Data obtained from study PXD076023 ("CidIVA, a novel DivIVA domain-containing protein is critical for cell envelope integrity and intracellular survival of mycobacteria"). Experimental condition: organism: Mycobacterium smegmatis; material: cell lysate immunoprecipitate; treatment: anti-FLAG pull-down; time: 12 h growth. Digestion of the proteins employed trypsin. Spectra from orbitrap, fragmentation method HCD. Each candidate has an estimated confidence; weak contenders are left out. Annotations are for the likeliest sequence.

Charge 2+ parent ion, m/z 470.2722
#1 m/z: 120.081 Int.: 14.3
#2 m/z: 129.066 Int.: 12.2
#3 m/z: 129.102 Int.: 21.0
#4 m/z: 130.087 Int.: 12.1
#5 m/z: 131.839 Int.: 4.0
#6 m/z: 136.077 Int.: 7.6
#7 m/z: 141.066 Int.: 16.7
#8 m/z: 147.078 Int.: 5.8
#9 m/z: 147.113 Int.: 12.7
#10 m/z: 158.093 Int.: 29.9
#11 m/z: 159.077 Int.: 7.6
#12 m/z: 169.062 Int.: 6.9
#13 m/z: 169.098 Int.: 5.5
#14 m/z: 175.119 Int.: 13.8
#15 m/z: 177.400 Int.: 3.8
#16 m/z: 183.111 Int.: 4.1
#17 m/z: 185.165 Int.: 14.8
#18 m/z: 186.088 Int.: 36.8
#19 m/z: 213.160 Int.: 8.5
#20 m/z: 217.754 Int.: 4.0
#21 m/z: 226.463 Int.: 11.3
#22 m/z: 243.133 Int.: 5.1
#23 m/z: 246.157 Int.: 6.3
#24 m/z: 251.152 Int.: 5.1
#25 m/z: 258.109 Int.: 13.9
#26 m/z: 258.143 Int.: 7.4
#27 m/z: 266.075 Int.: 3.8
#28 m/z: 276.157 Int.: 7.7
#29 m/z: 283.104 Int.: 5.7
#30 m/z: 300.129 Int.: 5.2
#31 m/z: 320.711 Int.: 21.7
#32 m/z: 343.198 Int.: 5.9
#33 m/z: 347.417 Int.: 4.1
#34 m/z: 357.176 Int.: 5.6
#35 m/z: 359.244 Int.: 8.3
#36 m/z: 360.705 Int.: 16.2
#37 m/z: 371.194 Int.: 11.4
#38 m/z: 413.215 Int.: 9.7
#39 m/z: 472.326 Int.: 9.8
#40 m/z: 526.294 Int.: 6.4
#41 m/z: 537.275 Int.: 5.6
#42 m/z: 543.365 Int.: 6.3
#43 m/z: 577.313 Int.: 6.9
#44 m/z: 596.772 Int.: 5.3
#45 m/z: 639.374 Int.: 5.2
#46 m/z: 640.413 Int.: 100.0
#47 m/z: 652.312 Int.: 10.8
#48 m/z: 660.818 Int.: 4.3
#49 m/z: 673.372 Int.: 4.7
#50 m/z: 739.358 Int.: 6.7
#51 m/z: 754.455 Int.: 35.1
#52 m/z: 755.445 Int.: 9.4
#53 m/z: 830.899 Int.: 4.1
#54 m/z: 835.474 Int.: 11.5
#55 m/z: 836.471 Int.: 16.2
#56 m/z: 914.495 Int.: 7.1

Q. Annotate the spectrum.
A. 158.093 a2, 169.062 b2-NH3, 169.098 int. PA, 175.119 y1, 186.088 b2, 246.157 y2, 283.104 b3-NH3, 300.129 b3, 320.711 y6^2, 359.244 y3, 472.326 y4, 543.365 y5, 640.413 y6, 754.455 y7

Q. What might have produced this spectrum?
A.
- NANPALIAR (99%)

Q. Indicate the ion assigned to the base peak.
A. Assignment for m/z 640.413: y6, i.e. the last 6 residues (PALIAR), charge 1+.

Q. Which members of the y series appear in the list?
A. y1, y2, y3, y4, y5, y6 and y7.